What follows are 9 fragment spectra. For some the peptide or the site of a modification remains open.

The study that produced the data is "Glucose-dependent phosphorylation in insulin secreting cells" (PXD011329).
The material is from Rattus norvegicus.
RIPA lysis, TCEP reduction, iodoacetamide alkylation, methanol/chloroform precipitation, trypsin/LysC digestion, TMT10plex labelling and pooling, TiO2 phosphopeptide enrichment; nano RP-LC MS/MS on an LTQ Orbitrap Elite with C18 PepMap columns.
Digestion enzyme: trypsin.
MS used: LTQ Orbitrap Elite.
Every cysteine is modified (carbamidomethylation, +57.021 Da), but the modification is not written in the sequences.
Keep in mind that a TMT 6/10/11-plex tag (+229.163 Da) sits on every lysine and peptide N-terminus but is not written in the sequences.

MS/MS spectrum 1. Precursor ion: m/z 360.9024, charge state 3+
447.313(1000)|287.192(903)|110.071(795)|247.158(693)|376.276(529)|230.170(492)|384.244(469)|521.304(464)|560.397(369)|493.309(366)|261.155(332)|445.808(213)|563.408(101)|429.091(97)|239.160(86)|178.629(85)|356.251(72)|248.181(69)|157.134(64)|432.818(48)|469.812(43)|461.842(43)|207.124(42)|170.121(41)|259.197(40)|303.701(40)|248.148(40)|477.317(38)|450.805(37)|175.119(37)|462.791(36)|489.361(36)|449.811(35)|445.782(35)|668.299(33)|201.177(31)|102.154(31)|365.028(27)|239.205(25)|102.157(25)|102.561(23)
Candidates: unassigned

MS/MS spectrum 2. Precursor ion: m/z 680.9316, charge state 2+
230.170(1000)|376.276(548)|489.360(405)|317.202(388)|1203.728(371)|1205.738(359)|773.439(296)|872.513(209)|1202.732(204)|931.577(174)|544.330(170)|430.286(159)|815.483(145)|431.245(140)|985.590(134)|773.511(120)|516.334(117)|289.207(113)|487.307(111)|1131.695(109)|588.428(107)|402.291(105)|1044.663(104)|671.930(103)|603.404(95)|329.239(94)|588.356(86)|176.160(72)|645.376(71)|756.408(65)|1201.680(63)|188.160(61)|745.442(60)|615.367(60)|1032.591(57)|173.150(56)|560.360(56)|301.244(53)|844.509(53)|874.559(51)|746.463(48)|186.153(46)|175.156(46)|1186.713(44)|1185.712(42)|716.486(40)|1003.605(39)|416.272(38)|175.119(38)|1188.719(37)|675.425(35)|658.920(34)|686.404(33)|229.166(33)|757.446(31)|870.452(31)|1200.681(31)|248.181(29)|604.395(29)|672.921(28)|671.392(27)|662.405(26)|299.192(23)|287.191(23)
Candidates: {"SISQNLLK": "60%", "something unlisted": "40%"}
Assignments: tag ion (230.17) | a1 (289.21) | b1 (317.20) | y1 (376.28) | a2 (402.29) | b2 (430.29) | y2 (489.36) | b4 (645.38) | parent-H2O 2+ (671.93) | y4 (716.49) | y6 (931.58) | b7 (985.59) | y7 (1044.66)

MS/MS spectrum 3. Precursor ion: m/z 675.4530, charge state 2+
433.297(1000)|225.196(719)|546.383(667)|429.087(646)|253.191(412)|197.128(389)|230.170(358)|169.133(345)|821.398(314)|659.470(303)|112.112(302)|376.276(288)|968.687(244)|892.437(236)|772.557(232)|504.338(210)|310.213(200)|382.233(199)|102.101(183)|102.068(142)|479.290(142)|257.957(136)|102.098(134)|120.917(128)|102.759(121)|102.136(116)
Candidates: none found

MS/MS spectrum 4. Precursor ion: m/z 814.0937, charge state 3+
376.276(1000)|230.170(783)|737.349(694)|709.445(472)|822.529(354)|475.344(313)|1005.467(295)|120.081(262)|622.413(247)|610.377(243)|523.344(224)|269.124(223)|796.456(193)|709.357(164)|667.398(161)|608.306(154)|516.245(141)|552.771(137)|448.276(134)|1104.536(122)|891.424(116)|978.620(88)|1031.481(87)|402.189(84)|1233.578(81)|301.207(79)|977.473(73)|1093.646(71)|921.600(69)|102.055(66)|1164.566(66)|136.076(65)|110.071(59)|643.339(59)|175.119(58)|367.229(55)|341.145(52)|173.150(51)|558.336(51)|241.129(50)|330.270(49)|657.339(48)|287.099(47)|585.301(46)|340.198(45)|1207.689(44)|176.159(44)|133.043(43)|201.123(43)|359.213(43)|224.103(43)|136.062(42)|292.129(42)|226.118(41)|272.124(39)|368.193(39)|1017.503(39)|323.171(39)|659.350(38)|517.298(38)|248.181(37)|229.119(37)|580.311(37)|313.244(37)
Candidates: {"AFCEPGNVENNGVLSFVK as its M+1 isotope": "90%"}
Assignments: E immonium (102.06) | F immonium (120.08) | C(cam) immonium (133.04) | int. LS (201.12) | int. VE (229.12) | tag ion (230.17) | int. PGN (269.12) | b1 (301.21) | int. PGNV (368.19) | y1 (376.28) | b2 (448.28) | y2 (475.34) | a3 (580.31) | b3 (608.31) | y3 (622.41) | a4 (709.36) | y4 (709.45) | b4 (737.35) | y5 (822.53) | b6 (891.42) | y6 (921.60) | a7 (977.47) | y7 (978.62) | b7 (1005.47) | b8 (1104.54) | b9 (1233.58)

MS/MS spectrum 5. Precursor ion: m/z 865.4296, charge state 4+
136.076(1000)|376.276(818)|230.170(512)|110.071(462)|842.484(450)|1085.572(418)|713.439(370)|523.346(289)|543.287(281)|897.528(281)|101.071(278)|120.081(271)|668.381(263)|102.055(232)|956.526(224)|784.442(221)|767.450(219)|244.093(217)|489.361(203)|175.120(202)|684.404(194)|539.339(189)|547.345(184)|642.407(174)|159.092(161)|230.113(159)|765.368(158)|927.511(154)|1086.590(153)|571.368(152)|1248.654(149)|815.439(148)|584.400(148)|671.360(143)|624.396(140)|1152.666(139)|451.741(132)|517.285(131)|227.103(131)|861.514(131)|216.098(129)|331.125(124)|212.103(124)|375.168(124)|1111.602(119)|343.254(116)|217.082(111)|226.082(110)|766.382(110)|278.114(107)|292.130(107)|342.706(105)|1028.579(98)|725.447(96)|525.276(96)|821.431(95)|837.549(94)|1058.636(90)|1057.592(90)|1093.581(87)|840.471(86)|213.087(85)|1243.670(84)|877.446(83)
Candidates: unknown

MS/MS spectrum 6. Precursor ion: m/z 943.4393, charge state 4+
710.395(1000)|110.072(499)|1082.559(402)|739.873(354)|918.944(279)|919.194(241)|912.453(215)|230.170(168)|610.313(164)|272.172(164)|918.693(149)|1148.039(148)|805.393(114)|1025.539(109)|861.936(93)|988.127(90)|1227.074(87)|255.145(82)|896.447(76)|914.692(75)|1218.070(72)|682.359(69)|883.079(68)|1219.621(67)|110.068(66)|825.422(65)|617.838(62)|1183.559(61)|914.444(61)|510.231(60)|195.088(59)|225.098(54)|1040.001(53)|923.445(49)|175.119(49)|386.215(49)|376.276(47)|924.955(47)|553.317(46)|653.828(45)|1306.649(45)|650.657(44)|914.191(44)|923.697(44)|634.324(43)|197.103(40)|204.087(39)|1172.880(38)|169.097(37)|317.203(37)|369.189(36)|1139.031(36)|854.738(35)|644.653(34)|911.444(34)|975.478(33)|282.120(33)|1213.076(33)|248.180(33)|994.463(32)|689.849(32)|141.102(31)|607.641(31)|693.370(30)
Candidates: no reliable match

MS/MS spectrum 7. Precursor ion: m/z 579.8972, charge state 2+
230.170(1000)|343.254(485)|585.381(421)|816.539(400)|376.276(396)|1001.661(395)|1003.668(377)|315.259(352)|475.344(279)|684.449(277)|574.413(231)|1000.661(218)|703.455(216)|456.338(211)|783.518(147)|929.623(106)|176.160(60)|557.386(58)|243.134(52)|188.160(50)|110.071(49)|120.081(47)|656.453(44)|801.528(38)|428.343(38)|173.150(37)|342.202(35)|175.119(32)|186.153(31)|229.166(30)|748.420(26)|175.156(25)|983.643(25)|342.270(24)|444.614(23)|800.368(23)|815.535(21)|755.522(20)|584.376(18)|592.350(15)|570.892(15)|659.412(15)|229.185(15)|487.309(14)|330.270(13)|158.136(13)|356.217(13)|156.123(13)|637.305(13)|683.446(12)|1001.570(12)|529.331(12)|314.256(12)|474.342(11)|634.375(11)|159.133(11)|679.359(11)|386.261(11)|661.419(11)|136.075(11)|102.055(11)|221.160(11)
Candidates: no reliable match

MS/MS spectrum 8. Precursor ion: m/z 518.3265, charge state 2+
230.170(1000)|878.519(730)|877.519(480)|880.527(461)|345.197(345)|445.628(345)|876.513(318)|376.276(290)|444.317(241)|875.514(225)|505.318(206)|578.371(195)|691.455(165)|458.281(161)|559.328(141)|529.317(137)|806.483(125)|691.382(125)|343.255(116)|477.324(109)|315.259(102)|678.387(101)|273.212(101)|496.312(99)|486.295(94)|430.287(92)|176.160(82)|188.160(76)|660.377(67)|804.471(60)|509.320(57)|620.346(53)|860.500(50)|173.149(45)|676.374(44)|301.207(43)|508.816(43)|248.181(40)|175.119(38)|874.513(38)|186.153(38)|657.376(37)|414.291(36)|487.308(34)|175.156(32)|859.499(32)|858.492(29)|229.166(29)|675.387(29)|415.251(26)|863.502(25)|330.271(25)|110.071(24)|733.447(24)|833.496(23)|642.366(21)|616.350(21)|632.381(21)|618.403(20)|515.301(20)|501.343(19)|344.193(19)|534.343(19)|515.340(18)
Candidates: not identified

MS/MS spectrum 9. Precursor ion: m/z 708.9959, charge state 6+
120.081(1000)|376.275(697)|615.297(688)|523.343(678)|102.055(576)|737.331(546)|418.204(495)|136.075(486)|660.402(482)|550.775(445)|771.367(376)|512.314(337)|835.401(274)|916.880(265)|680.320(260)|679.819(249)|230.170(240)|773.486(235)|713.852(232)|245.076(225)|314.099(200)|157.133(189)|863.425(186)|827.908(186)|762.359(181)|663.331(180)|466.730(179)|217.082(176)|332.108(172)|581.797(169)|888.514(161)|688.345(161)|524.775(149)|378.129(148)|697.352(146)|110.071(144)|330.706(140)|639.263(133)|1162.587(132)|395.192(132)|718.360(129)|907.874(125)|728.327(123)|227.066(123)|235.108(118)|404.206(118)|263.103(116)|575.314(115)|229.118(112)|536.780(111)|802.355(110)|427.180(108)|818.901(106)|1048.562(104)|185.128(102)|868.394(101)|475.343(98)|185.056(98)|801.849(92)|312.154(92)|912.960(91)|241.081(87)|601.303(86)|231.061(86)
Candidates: no peptide assigned